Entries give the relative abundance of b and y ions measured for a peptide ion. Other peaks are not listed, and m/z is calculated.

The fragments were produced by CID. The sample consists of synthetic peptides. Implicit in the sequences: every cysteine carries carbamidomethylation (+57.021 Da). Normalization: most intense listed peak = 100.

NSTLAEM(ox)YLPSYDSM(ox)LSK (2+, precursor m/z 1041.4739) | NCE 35
303.1299	1	b3
347.2289	2	y3
416.2140	2	b4
487.2511	4	b5
494.2643	5	y4
522.2393	1	y9^2+
581.2963	19	y5
616.2937	5	b6
660.3130	1	y11^2+
696.3232	40	y6
733.8307	3	y12^2+
763.3291	12	b7
798.3521	4	y13^2+
833.8706	8	y14^2+
859.3866	15	y7
890.4126	27	y15^2+
926.3924	30	b8
940.9365	15	y16^2+
946.4186	11	y8
984.4525	4	y17^2+
1043.4714	10	y9
1136.5293	3	b10
1156.5554	100	y10
1223.5613	5	b11
1319.6188	46	y11
1386.6246	7	b12
1466.6542	29	y12
1501.6515	6	b13
1588.6836	2	b14
1595.6968	33	y13
1666.7339	34	y14
1735.7190	4	b15
1779.8180	4	y15
1848.8030	12	b16
1880.8656	1	y16
1935.8351	8	b17

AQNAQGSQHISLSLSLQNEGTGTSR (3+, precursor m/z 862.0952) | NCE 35
261.1375	1	y5^2+
262.1510	6	y2
314.1459	5	b3
354.1696	2	y7^2+
363.1987	8	y3
385.1830	8	b4
411.1910	2	y8^2+
420.2201	27	y4
461.7099	3	b9^2+
475.2203	6	y9^2+
513.2416	5	b5
518.2520	5	b10^2+
521.2678	13	y5
561.7679	6	b11^2+
570.2631	1	b6
575.2784	4	y11^2+
578.2892	64	y6
618.3100	15	b12^2+
631.8204	4	y12^2+
657.2951	6	b7
661.8260	19	b13^2+
675.3364	7	y13^2+
707.3318	39	y7
718.3680	33	b14^2+
761.8840	49	b15^2+
775.3945	6	y15^2+
785.3536	7	b8
818.4261	49	b16^2+
821.3748	88	y8
831.9365	11	y16^2+
882.4554	58	b17^2+
900.4659	4	y17^2+
922.4126	9	b9
939.4769	41	b18^2+
949.4333	75	y9
964.4952	2	y18^2+
1003.9982	100	b19^2+
1008.0112	5	y19^2+
1032.5089	34	b20^2+
1035.4966	13	b10
1036.5220	23	y20^2+
1062.5175	33	y10
1083.0327	32	b21^2+
1100.5513	16	y21^2+
1111.5435	23	b22^2+
1122.5287	8	b11
1136.0698	7	y22^2+
1149.5494	59	y11
1162.0673	42	b23^2+
1193.0913	18	y23^2+
1205.5833	15	b24^2+
1235.6127	16	b12
1262.6335	10	y12
1322.6448	6	b13
1349.6655	10	y13
1435.7288	7	b14
1462.7496	1	y14
1522.7609	4	b15
1549.7816	1	y15
1635.8448	4	b16
1763.9034	1	b17

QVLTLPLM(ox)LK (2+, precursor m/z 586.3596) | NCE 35
228.1343	7	b2
260.1969	2	y2
309.1882	1	y5^2+
341.2183	7	b3
365.7302	1	y6^2+
407.2323	19	y3
416.2541	2	y7^2+
442.2660	4	b4
472.7961	4	y8^2+
520.3163	47	y4
522.3303	3	y9^2+
555.3501	9	b5
617.3691	100	y5
652.4028	1	b6
730.4532	27	y6
765.4869	1	b7
831.5009	21	y7
912.5223	1	b8
944.5849	22	y8
1025.6063	2	b9
1043.6533	1	y9